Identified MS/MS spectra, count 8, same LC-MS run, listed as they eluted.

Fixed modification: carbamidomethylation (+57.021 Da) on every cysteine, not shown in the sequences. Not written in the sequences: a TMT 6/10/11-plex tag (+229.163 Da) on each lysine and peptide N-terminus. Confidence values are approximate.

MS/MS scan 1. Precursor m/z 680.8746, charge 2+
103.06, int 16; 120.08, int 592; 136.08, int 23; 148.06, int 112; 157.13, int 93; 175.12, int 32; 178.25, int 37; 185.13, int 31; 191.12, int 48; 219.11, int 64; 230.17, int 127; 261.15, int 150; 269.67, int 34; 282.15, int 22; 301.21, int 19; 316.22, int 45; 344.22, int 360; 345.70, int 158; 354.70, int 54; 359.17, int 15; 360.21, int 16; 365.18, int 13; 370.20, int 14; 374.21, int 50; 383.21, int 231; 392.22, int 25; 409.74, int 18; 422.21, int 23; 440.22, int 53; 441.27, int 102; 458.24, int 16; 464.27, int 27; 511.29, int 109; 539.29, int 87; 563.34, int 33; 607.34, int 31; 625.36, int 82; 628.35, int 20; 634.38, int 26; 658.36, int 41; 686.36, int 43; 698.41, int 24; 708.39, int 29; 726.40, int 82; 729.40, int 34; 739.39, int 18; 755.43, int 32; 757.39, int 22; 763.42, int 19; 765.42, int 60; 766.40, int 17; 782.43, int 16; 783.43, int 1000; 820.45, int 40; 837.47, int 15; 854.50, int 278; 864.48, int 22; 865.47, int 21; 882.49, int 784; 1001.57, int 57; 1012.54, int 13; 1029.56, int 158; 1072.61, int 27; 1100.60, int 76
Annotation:
120.08 imm. F
148.06 y1
157.13 int. AL-CO
185.13 int. AL
191.12 int. FA-CO
219.11 int. FA
230.17 tag ion
261.15 y2
282.15 int. PPS
316.22 a1
344.22 b1
440.22 int. PPSTG
441.27 b2
539.29 int. PPSTGV
607.34 b4-H2O
625.36 b4
698.41 a5
708.39 b5-H2O
726.40 b5
755.43 a6
765.42 b6-H2O
766.40 b6-NH3
783.43 b6
854.50 a7
864.48 b7-H2O
865.47 b7-NH3
882.49 b7
1001.57 a8
1012.54 b8-NH3
1029.56 b8
1072.61 a9
1100.60 b9
Putative peptide: NPPSTGVFALE
Est. probability: 99%
Not ruled out: none in contention
Matched intensity: 79%
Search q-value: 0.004
Observed mass: 1359.735 Da
Residues whose order the peaks leave open: P3-S4

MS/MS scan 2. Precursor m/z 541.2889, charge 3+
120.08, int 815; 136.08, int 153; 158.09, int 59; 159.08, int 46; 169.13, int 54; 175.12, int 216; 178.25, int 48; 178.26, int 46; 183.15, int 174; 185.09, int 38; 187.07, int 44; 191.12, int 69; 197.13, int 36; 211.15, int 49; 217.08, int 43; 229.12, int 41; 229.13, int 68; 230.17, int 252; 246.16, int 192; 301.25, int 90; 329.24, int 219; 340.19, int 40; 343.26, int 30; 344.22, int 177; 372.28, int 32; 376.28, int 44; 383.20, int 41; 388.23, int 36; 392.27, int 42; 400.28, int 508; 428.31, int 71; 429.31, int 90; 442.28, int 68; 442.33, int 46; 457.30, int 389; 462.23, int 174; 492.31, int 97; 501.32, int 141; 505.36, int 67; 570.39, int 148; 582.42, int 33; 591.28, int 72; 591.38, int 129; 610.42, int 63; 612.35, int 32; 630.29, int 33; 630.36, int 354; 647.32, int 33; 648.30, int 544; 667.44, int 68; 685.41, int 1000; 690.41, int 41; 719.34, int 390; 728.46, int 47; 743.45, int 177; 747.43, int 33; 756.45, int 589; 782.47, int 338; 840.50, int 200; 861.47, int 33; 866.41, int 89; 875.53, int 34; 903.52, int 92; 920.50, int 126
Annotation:
120.08 imm. F
158.09 y1-NH3
159.08 int. DA-CO
175.12 y1
187.07 int. DA
217.08 int. ES
229.12 int. LD
229.13 y2-NH3
230.17 tag ion
246.16 y2
344.22 b1
429.31 a2
457.30 b2
462.23 y4
570.39 b3
591.28 y5
630.29 y6-H2O
648.30 y6
685.41 b4
719.34 y7
728.46 a5
756.45 b5
866.41 y8
875.53 a6
903.52 b6
Putative peptide: NLLDAFAGESQ(+0.98)AR
Est. probability: 98%
Not ruled out: none in contention
Matched intensity: 59%
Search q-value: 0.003
Observed mass: 1620.845 Da
Residues whose order the peaks leave open: S10-Q11

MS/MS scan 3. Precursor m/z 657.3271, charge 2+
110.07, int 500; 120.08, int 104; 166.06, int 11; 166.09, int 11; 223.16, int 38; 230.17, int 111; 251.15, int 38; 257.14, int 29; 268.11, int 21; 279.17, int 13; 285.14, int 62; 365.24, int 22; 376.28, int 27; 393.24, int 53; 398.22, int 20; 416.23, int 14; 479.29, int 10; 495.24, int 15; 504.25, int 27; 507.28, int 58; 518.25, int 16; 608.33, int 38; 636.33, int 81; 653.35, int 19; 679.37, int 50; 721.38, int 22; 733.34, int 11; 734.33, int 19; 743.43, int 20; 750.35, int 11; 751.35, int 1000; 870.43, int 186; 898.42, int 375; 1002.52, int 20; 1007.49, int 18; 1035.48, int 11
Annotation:
110.07 imm. H
120.08 imm. F
166.09 y1
223.16 int. HL-CO
230.17 tag ion
251.15 int. HL
257.14 int. FH-CO
279.17 y2
285.14 int. FH
365.24 a1
393.24 b1
398.22 y3-H2O
416.23 y3
479.29 a2
507.28 b2
518.25 b6²⁺
608.33 a3
636.33 b3
733.34 b4-H2O
734.33 b4-NH3
751.35 b4
870.43 a5
898.42 b5
1007.49 a6
1035.48 b6
Putative peptide: YNEDFHLF
Est. probability: 99%
Not ruled out: none in contention
Matched intensity: 92%
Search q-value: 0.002
Observed mass: 1312.640 Da
Residues whose order the peaks leave open: none

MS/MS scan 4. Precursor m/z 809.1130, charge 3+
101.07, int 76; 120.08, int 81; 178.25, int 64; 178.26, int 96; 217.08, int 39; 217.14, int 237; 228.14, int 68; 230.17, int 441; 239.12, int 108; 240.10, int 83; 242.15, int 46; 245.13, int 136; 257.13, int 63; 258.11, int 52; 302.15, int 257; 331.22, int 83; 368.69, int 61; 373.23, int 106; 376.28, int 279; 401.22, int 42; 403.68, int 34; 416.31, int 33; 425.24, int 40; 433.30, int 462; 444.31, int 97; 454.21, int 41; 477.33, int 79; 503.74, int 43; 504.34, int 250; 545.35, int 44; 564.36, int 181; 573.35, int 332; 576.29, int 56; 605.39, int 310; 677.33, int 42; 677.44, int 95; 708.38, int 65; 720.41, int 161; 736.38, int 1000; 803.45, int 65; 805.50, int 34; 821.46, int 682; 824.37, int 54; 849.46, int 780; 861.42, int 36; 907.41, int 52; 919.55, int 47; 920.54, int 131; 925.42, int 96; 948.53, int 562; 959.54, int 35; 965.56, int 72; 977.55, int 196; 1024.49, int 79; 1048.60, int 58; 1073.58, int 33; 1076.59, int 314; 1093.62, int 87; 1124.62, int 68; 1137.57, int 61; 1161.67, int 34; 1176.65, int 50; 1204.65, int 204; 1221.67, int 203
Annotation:
101.07 imm. Q
120.08 imm. F
217.08 int. TD
217.14 int. PF-CO
228.14 int. VQ
230.17 tag ion
245.13 int. PF
257.13 int. QQ
302.15 int. PFG
331.22 b1
376.28 y1
401.22 int. PFGV
416.31 a2
433.30 y2
444.31 b2
504.34 y3
545.35 a3
573.35 b3
605.39 y4
708.38 a4
720.41 y5
736.38 b4
803.45 y6-H2O
821.46 y6
849.46 b5
920.54 y7
948.53 b6
959.54 y8-H2O
977.55 y8
1048.60 a7
1076.59 b7
1124.62 y9
1176.65 a8
1204.65 b8
1221.67 y10
Putative peptide: TLEM(+31.99)IVQQPFGVTDTAGK
Est. probability: 90%
Not ruled out: none in contention
Matched intensity: 81%
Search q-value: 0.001
Observed mass: 2424.317 Da
Residues whose order the peaks leave open: none

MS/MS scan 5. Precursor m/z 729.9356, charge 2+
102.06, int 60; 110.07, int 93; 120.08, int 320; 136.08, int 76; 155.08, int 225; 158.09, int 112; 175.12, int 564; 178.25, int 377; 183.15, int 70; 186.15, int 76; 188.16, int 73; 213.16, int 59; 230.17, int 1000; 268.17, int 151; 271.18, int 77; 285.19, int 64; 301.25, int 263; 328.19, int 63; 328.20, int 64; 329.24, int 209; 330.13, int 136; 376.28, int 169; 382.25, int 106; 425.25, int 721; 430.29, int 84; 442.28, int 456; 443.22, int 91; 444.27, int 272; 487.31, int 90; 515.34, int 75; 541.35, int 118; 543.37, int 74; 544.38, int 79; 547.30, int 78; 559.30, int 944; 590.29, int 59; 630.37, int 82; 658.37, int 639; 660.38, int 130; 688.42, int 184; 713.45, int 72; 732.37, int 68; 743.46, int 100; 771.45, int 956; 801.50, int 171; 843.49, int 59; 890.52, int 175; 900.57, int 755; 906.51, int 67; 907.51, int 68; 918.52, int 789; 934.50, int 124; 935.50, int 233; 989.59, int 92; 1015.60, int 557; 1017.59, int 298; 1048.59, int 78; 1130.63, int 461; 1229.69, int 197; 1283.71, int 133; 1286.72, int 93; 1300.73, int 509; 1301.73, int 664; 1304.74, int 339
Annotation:
120.08 imm. F
155.08 int. PG
158.09 y1-NH3
175.12 y1
213.16 int. VL
230.17 tag ion
268.17 int. PGI
271.18 y5²⁺
301.25 a1
328.19 int. DVL
328.20 y3-NH3
329.24 b1
330.13 int. DDV
425.25 y4-NH3
442.28 y4
443.22 int. DDVL
444.27 b2
541.35 y5
559.30 b3
630.37 a4
658.37 b4
688.42 y6
743.46 a5
771.45 b5
801.50 y7
890.52 a6
900.57 y8
918.52 b6
989.59 a7
1015.60 y9
1017.59 b7
1130.63 y10
Putative peptide: VDDVLFVPGIR
Est. probability: 99%
Not ruled out: none in contention
Matched intensity: 71%
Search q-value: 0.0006
Observed mass: 1457.857 Da
Residues whose order the peaks leave open: P8-I10

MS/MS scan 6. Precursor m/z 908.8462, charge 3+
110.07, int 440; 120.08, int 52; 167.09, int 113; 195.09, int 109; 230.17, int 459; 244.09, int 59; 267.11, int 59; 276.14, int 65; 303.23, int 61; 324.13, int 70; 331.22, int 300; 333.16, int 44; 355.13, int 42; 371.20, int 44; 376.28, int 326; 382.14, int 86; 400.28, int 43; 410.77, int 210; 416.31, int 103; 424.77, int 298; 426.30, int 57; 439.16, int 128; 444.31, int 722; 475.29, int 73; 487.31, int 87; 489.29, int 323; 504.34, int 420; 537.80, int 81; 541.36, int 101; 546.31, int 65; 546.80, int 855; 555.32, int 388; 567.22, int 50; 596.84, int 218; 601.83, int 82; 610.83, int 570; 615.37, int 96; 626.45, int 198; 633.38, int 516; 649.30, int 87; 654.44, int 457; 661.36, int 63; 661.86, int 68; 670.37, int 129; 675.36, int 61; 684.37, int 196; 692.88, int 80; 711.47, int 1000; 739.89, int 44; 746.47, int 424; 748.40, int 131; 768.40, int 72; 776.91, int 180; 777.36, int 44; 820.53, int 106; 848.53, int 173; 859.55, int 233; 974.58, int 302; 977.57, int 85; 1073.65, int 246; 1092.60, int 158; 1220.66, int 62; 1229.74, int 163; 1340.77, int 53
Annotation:
110.07 imm. H
120.08 imm. F
167.09 int. GH-CO
195.09 int. GH
230.17 tag ion
244.09 int. DQ
267.11 int. HE
276.14 int. QF
303.23 a1
324.13 int. GHE
331.22 b1
333.16 int. FQG
371.20 int. IEQ
376.28 y1
382.14 int. HED
416.31 a2
424.77 b6²⁺
426.30 b2-H2O
439.16 int. GHED
444.31 b2
487.31 y2-NH3
489.29 b7²⁺
504.34 y2
537.80 b8-H2O²⁺
541.36 b3
546.80 b8²⁺
601.83 b9-H2O²⁺
610.83 b9²⁺
615.37 y9²⁺
626.45 a4
633.38 y3
649.30 int. PIGHED
654.44 b4
675.36 b10-H2O²⁺
684.37 b10²⁺
711.47 b5
739.89 b11-NH3²⁺
746.47 y4
748.40 b11²⁺
768.40 b12-NH3²⁺
776.91 b12²⁺
820.53 a6
848.53 b6
859.55 y5
974.58 y6
977.57 b7
1073.65 y7
1092.60 b8
1220.66 b9
1229.74 y9
1340.77 y10-NH3
Putative peptide: TLPIGHEDQFQGVVDIIEQK
Est. probability: 99%
Not ruled out: none in contention
Matched intensity: 88%
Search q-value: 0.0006
Observed mass: 2723.517 Da
Residues whose order the peaks leave open: none

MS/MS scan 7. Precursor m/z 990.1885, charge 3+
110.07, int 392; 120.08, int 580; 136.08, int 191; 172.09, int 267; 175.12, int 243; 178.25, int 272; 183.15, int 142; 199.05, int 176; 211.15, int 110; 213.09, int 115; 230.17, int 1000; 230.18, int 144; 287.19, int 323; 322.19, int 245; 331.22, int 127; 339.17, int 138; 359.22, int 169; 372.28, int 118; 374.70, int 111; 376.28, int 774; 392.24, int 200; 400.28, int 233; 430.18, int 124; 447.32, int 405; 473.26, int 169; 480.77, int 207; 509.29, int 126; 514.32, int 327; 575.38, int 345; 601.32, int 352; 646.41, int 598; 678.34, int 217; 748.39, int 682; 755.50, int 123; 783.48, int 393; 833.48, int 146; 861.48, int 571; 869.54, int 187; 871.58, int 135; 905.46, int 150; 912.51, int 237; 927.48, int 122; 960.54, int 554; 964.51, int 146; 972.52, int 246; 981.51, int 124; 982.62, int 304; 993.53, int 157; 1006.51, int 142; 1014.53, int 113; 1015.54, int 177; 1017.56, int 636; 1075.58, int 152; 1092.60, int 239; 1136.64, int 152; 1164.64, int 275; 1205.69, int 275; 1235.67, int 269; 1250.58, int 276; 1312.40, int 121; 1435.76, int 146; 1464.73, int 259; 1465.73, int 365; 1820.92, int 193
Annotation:
110.07 imm. H
120.08 imm. F
136.08 imm. Y
230.17 tag ion
331.22 a1
359.22 b1
376.28 y1
392.24 y5²⁺
430.18 int. YEH
447.32 y2
473.26 b2
575.38 y3
601.32 b3
646.41 y4
748.39 b4
783.48 y5
833.48 a5
861.48 b5
912.51 y6
960.54 b6
1017.56 b7
1075.58 y7
1136.64 a8
1164.64 b8
1235.67 b9
1435.76 b11
Putative peptide: ENQFLVGFAAETENLYEHAQAK with an M+1 precursor
Est. probability: 99%
Not ruled out: none in contention
Matched intensity: 57%
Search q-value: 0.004
Observed mass: 2967.544 Da (M+1 peak)
Residues whose order the peaks leave open: A10-E11, T12-L15

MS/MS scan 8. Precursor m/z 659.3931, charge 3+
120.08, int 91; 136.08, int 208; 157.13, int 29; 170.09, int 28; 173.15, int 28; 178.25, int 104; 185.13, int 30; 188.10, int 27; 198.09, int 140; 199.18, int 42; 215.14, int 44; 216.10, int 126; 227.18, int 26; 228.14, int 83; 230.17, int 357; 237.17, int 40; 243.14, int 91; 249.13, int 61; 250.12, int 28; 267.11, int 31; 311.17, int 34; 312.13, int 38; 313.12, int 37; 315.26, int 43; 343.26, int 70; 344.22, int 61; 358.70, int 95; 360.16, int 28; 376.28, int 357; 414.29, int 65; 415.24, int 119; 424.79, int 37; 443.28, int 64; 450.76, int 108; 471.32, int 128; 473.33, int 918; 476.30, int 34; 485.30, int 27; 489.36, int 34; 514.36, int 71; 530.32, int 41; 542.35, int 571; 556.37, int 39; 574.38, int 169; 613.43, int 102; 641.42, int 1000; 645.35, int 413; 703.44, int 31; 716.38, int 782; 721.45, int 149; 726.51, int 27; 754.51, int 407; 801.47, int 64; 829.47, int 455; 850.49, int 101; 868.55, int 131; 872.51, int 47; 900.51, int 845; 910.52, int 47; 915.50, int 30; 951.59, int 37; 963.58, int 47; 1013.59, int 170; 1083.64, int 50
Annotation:
120.08 imm. F
157.13 int. AL-CO
185.13 int. AL
199.18 int. IL-CO
215.14 int. LQ(+0.98)-CO
227.18 int. IL
230.17 tag ion
237.17 y2²⁺
243.14 int. LQ(+0.98)
249.13 int. FT
344.22 b1
376.28 y1
443.28 b2
473.33 y2
530.32 b3
556.37 y3-H2O
574.38 y3
645.35 b4
703.44 y4-H2O
716.38 b5
721.45 y4
801.47 a6
829.47 b6
850.49 y5
872.51 a7
900.51 b7
963.58 y6
1013.59 b8
Putative peptide: NVSDALAILQ(+0.98)FTPK
Est. probability: 99%
Not ruled out: none in contention
Matched intensity: 57%
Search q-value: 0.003
Observed mass: 1975.157 Da
Residues whose order the peaks leave open: none

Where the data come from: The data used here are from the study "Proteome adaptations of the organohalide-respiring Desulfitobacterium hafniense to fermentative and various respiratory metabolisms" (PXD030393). Sample origin: Desulfitobacterium hafniense DCB-2. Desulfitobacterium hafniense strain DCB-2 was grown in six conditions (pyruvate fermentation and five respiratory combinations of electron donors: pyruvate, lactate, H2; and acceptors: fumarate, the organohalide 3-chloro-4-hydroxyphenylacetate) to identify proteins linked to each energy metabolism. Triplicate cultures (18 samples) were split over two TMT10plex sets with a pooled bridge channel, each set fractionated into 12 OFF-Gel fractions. Sample details: strain: DCB-2; material: cells; extract: OFF-Gel peptide fraction; fraction: 01. Digest: trypsin. Instrument used: Orbitrap Fusion Lumos. Fragmentation used: HCD.